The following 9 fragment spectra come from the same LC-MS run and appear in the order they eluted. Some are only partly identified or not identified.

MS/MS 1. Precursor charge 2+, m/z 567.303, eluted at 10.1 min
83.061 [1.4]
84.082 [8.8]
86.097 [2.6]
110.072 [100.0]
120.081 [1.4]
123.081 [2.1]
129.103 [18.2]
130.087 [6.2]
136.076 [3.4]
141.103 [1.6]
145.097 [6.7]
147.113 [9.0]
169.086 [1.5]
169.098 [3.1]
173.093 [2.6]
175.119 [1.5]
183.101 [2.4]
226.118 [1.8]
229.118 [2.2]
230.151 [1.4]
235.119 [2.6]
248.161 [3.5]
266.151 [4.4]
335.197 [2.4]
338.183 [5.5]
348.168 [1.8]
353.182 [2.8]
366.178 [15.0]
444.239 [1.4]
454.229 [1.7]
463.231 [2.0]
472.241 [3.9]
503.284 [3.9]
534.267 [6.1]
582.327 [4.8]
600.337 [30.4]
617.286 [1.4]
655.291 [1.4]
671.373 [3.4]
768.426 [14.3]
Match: (fo)-TVHPAPPASTK - 85%
Formula: C50H80N14O16
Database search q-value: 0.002
Ions assigned:
imm. K-NH3: 84.082
imm. H: 110.072
y1-H2O: 129.103
y1-NH3: 130.087
internal-PA-CO: 141.103
y1: 147.113
internal-PA: 169.098
b2: 229.118
y2-H2O: 230.151
internal-HP: 235.119
y2: 248.161
internal-PAP: 266.151
y3: 335.197
a3: 338.183
b3-H2O: 348.168
internal-PPAS: 353.182
b3: 366.178
y9-H2O^2: 444.239
internal-PPAST: 454.229
b4: 463.231
y5: 503.284
b5: 534.267
y6-H2O: 582.327
y6: 600.337
y7: 671.373
y8: 768.426

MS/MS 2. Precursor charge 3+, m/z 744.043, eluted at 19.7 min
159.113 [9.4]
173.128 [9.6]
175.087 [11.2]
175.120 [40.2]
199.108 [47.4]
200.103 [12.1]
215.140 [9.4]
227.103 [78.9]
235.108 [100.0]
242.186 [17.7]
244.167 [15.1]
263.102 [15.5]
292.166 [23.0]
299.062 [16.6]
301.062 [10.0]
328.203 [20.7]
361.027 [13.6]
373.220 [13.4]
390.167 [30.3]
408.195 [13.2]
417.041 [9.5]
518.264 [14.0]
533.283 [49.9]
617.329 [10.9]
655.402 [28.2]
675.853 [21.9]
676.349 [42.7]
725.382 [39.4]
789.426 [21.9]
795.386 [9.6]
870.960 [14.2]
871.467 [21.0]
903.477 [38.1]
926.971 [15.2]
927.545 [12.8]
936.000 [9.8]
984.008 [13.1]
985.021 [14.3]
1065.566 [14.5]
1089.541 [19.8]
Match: DFPEYKVAVDGHTDNRPIR via the M+1 peak - 99%
Formula: C98H149N29O31
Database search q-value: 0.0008
Ions assigned:
y1: 175.120
internal-PE-CO: 199.108
internal-PE: 227.103
a2: 235.108
b2: 263.102
internal-YK: 292.166
y5^2: 328.203
internal-PEY: 390.167
internal-PEYK: 518.264
y9^2: 533.283
internal-PEYKV: 617.329
y5: 655.402
y12^2: 675.853
y12^2 isotope: 676.349
y13^2: 725.382
y14^2: 789.426
y15^2: 870.960
y7: 871.467
y16-NH3^2: 926.971
y17^2: 984.008
y9: 1065.566

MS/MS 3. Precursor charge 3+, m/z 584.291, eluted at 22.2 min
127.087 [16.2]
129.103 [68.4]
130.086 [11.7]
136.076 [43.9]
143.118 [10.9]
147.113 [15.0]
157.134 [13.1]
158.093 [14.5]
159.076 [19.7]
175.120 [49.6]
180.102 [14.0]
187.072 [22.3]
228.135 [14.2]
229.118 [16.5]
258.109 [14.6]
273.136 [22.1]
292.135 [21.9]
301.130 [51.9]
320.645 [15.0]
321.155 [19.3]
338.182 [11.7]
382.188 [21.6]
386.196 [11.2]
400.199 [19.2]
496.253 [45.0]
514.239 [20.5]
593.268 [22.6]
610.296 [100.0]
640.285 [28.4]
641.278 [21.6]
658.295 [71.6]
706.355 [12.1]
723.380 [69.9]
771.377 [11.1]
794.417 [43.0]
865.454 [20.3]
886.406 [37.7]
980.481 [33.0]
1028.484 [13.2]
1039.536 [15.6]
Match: HYVNSGIDAALNGTYR - 99%
Formula: C76H115N23O25
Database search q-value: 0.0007
Specificity: one end was not made by the enzyme
Ions assigned:
imm. Y: 136.076
y1-NH3: 158.093
internal-GT: 159.076
y1: 175.120
internal-DA: 187.072
internal-LN: 228.135
internal-ID: 229.118
internal-DAA: 258.109
a2: 273.136
b5-H2O^2: 292.135
b2: 301.130
b6-H2O^2: 320.645
y2-NH3: 321.155
y2: 338.182
b3-H2O: 382.188
b7^2: 386.196
b3: 400.199
y4: 496.253
b4: 514.239
y5-NH3: 593.268
y5: 610.296
b6-H2O: 640.285
b6: 658.295
y6-NH3: 706.355
y6: 723.380
b7: 771.377
y7: 794.417
y8: 865.454
b8: 886.406
y9: 980.481
b10: 1028.484

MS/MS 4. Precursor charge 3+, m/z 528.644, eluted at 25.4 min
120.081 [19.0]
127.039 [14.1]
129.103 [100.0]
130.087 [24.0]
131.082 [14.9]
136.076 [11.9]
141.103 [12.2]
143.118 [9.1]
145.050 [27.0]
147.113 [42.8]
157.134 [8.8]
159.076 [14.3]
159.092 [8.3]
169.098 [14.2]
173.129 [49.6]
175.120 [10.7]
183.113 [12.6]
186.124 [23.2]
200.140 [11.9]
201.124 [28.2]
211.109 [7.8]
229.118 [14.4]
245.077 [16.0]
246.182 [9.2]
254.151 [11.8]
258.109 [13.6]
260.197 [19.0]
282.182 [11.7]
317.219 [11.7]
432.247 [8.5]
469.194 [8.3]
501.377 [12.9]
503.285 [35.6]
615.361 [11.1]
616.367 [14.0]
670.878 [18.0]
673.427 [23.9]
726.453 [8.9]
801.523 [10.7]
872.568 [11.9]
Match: ASILK(cam)GVNQLADAVK - 70%
Ions assigned:
y1-H2O: 129.103
y1-NH3: 130.087
a2: 131.082
y1: 147.113
b2: 159.076
y2: 246.182
b3-H2O: 254.151
internal-ADA: 258.109
y3: 317.219
y4: 432.247
y5: 503.285
y6: 616.367
b7: 726.453

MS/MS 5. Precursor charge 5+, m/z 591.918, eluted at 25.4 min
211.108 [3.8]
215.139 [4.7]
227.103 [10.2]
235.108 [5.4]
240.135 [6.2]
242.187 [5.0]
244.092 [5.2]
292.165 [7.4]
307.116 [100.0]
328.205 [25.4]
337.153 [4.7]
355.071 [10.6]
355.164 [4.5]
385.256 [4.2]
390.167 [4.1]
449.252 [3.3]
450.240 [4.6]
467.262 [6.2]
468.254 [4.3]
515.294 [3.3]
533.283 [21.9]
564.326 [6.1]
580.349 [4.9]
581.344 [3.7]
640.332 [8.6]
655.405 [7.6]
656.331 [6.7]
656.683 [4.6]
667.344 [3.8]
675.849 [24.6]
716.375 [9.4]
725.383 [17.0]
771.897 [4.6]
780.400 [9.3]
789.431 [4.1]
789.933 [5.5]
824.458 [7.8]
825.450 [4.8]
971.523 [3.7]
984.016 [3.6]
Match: QVGSILKDFPEYKVAVDGHTDNRPIR via the M+1 peak - 90%
Formula: C131H208N38O40
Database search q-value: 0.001
Ions assigned:
b2-NH3: 211.108
internal-PE: 227.103
internal-LK: 242.187
internal-YK: 292.165
y5^2: 328.205
b4-NH3: 355.164
y3: 385.256
internal-PEY: 390.167
b5-H2O: 467.262
y9^2: 533.283
b6-H2O: 580.349
y11^2: 640.332
y5: 655.405
y12^2: 675.849
y13-H2O^2: 716.375
y13^2: 725.383
y14^2: 789.431
y14^2 isotope: 789.933
b8-NH3: 824.458
b9-NH3: 971.523
y17^2: 984.016

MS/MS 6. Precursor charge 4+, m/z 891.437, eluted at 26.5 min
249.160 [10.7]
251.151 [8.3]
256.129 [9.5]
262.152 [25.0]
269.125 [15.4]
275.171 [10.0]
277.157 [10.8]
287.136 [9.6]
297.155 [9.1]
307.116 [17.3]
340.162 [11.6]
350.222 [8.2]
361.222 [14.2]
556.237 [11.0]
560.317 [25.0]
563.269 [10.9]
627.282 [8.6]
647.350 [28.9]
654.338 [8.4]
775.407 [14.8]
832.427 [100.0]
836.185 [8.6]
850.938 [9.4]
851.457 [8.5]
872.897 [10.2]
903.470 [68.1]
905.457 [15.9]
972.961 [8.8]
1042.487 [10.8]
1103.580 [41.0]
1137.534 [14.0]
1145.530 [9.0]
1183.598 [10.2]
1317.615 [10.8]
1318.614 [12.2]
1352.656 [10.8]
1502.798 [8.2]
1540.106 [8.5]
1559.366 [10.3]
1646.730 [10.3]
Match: SLEPNQSNFDKISDAPSGGEQASVSLAGQSAQVSR via the M+1 peak - 85%
Formula: C147H237N45O58
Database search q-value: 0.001
Ions assigned:
internal-APS: 256.129
y2: 262.152
internal-QAS-H2O: 269.125
internal-QAS: 287.136
internal-PNQ: 340.162
y3: 361.222
internal-PSGGEQ: 556.237
y5: 560.317
y6: 647.350
y7: 775.407
y8: 832.427
y9: 903.470
b19^2: 972.961
y11: 1103.580

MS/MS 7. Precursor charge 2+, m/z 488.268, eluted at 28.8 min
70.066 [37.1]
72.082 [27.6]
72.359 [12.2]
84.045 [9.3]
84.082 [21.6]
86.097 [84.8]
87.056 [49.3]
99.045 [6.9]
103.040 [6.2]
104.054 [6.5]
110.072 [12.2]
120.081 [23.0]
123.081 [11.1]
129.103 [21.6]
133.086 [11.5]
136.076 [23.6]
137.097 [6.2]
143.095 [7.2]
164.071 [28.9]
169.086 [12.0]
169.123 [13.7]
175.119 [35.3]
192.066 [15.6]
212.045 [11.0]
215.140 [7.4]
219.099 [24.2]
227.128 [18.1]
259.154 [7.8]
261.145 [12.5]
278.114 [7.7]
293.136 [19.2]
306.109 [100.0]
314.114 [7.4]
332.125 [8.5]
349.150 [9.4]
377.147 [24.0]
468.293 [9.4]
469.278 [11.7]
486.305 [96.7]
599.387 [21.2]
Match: (fo)-YNALPTLR - 90%
Formula: C44H70N12O13
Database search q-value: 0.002
Ions assigned:
imm. P: 70.066
imm. L/I: 86.097
imm. N: 87.056
imm. Y: 136.076
a1: 164.071
y1: 175.119
b1: 192.066
internal-TL: 215.140
a2: 278.114
b2: 306.109
a3: 349.150
b3: 377.147
y4-H2O: 468.293
y4-NH3: 469.278
y4: 486.305
y5: 599.387

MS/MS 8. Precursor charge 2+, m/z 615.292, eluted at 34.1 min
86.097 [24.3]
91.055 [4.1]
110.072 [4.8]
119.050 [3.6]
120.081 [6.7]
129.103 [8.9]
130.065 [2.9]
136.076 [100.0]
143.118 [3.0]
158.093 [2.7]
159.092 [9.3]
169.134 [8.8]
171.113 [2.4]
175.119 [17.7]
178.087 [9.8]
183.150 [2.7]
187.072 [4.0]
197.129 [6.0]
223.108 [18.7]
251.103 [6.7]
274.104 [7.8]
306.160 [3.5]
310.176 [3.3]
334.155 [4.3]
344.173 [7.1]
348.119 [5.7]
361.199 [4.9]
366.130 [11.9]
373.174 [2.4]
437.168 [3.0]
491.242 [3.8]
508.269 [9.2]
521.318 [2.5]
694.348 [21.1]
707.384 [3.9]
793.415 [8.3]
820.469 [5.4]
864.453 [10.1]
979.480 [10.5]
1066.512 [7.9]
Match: YSDAVWFWR - 99%
Formula: C61H76N14O14
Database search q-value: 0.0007
Specificity: one end was not made by the enzyme
Ions assigned:
imm. F: 120.081
imm. Y: 136.076
internal-AV-CO: 143.118
y1-NH3: 158.093
imm. W: 159.092
internal-AV: 171.113
y1: 175.119
internal-DA: 187.072
a2: 223.108
b2: 251.103
internal-SDA: 274.104
internal-WF-CO: 306.160
internal-WF: 334.155
y2-NH3: 344.173
b3-H2O: 348.119
y2: 361.199
b3: 366.130
internal-SDAV: 373.174
b4: 437.168
y3-NH3: 491.242
y3: 508.269
y4: 694.348
y5: 793.415
y6: 864.453
y7: 979.480
y8: 1066.512

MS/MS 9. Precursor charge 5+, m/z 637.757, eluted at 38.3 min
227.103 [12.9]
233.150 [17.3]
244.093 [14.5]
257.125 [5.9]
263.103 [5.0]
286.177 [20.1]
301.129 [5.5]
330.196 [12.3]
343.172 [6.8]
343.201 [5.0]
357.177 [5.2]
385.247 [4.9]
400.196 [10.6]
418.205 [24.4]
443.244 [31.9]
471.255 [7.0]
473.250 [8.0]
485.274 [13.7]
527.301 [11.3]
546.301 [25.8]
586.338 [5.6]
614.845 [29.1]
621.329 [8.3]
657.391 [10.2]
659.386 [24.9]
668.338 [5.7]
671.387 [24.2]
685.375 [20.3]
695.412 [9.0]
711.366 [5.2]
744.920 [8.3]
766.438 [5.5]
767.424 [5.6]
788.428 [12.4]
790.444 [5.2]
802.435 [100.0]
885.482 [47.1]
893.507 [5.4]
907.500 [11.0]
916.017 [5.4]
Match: unknown

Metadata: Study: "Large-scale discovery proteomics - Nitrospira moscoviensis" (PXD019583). Source species: Nitrospira moscoviensis. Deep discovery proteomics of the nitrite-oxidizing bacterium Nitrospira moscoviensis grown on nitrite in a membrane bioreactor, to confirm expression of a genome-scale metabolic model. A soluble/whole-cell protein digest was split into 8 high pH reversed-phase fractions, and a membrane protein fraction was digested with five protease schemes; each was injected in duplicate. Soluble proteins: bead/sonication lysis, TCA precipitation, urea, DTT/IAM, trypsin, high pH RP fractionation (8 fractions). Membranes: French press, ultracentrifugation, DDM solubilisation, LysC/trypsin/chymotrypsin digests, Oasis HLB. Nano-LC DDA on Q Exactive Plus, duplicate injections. Sample conditions: strain: M-1; genome: NZ_CP011801.1; material: cells; medium: NOB mineral salts medium with nitrite; setting: membrane bioreactor, steady state; extract: membrane protein fraction (DDM solubilised). The peptides result from digestion with trypsin.